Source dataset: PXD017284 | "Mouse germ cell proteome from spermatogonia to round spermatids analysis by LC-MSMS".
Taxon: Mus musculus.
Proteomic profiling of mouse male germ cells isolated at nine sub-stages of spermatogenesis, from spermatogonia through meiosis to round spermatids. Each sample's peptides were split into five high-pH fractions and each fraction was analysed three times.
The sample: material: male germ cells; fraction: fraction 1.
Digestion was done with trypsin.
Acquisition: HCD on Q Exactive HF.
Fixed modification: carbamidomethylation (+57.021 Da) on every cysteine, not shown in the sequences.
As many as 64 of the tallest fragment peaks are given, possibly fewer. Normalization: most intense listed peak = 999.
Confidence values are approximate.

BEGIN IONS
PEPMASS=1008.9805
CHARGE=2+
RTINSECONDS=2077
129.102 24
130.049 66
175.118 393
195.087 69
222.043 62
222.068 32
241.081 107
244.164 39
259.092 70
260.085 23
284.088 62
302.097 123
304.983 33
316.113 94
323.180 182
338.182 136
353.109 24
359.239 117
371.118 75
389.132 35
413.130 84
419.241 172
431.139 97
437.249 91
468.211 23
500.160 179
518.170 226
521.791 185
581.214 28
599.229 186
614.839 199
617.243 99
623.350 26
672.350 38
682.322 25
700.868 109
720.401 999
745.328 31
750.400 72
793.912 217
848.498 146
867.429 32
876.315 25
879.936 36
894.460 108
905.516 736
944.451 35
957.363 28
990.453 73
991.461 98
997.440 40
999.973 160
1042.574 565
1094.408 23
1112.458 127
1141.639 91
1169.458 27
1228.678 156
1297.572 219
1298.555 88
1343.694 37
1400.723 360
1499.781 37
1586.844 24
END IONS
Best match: [Acetyl]-SEGDSVGDSVHGKPSVVYR (confidence 99%)
Formula: C85H133N25O32
Calculated monoisotopic mass: 2015.9548 Da
Precursor error: -4.2 ppm
Backbone bonds with an ion: 17 of 18
Neutral mass: 2015.946 Da
Stretches of unproven order: S15-V16
Peak labels:
720.40 → y6
905.52 → y8
1042.57 → y9
175.12 → y1
1400.72 → y13
518.17 → b5
1297.57 → b13
793.91 → y15 2+
614.84 → y11 2+
599.23 → b6-H2O
521.79 → y9 2+
323.18 → internal-HGK
500.16 → b5-H2O
419.24 → y3-H2O
999.97 → p-H2O 2+
1228.68 → y11
848.50 → y7
338.18 → y2
1112.46 → b11
302.10 → internal-EGD
700.87 → y13 2+
241.08 → b2-H2O
617.24 → b6
431.14 → b4
316.11 → b3
437.25 → y3
1141.64 → y10
413.13 → b4-H2O
750.40 → y14 2+
259.09 → b2
195.09 → internal-HG
130.05 → b1
284.09 → internal-EGD-H2O
672.35 → y12 2+
1499.78 → y14
1343.69 → y12
879.94 → y17 2+
944.45 → y18 2+
389.13 → internal-EGDS
957.36 → b10-H2O
1169.46 → b12
623.35 → y5
876.32 → b9
1586.84 → y15
260.09 → internal-GDS